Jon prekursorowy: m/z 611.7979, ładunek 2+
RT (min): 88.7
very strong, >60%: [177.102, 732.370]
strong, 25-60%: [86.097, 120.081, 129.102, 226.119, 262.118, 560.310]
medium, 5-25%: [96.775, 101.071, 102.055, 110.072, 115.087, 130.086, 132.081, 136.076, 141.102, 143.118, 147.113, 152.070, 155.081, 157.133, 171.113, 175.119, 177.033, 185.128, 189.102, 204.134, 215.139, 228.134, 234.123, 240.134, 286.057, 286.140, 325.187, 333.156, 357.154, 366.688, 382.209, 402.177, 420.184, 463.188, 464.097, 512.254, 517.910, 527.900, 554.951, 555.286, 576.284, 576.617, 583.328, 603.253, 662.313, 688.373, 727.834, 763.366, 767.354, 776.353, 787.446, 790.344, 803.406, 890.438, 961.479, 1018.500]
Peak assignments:
177.102 a1
732.370 y7
86.097 L/I immonium
262.118 b2
120.081 F immonium
226.119 internal-APG
129.102 y1-H2O
402.177 b4-H2O
890.438 y9
333.156 b3
147.113 y1
1018.500 y11
961.479 y10
803.406 y8
420.184 b4
130.086 y1-NH3
366.688 y7++
155.081 internal-PG
234.123 a2
Shortlist: {"[Carbamidomethyl]-FGASAPGGTC[Carbamidomethyl]LK": 0.85, "something else": 0.15}
Modified residues: carbamidomethylation on the N-terminus and carbamidomethylation on C10
Molecular formula: C52H83N15O17S
Theoretical neutral mass: 1221.5812 Da
Mass error: +0.0 ppm
Intensity explained: 48%
Bond coverage: 6 of 11
Observed mass: 1221.581 Da
Residues whose order the peaks leave open: P6-L11

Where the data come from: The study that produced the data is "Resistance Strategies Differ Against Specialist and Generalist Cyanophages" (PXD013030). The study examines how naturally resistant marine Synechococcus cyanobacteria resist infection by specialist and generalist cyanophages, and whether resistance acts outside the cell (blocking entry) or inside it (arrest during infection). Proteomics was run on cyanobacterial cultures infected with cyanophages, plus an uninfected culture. Sample conditions: organism: Synechococcus; treatment: cyanophage infection. The enzyme used for digestion was trypsin. Instrument = Q Exactive; fragmentation = HCD.